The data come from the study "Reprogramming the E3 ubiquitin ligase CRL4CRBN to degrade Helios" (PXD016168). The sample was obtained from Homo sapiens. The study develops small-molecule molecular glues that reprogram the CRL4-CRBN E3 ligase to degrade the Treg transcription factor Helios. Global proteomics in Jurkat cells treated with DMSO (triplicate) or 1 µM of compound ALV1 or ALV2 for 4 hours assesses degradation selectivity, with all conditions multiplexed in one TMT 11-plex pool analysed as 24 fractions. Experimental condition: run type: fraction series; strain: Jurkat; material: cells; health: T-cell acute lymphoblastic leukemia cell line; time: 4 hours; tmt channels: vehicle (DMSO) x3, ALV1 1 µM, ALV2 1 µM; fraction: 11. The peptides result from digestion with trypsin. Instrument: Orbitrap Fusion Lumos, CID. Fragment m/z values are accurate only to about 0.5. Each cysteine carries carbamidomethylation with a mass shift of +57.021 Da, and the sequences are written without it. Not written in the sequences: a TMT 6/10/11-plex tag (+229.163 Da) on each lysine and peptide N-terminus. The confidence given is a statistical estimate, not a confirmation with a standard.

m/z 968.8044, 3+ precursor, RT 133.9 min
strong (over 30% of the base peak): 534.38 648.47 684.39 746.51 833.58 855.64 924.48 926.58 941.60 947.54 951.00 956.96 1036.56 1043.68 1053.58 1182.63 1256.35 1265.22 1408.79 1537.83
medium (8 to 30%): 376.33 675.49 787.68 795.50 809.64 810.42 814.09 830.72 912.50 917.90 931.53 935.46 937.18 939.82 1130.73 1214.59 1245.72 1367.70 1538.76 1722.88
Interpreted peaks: y1 (376.33); y3 (534.38); y4 (648.47); y10-H2O 2+ (675.49); y10 2+ (684.39); b4 (746.51); y5 (795.50); y12 2+ (830.72); b5 (833.58); b6-H2O (912.50); y6 (924.48); b14 2+ (926.58); y14 2+ (931.53); y16 2+ (1036.56); b7 (1043.68); y7 (1053.58); b8 (1130.73); y8 (1182.63); b19 2+ (1214.59); b9 (1245.72); b20-H2O 2+ (1256.35); b20 2+ (1265.22); y10 (1367.70); b10 (1408.79); b11 (1537.83); b11 M+1 (1538.76); b13 (1722.88)
Top hit: LQQFSPLSDYEGQEEEM[+15.9949]NGTK
Confidence: 0.99
Theoretical neutral mass: 2903.3901 Da | Intensity explained: 71% | Bond coverage: 15 of 20 | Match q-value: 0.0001 | Protein: Protein TASOR (TASOR, Q9UK61) | Protein positions: 629-649 | Observed mass: 2903.391 Da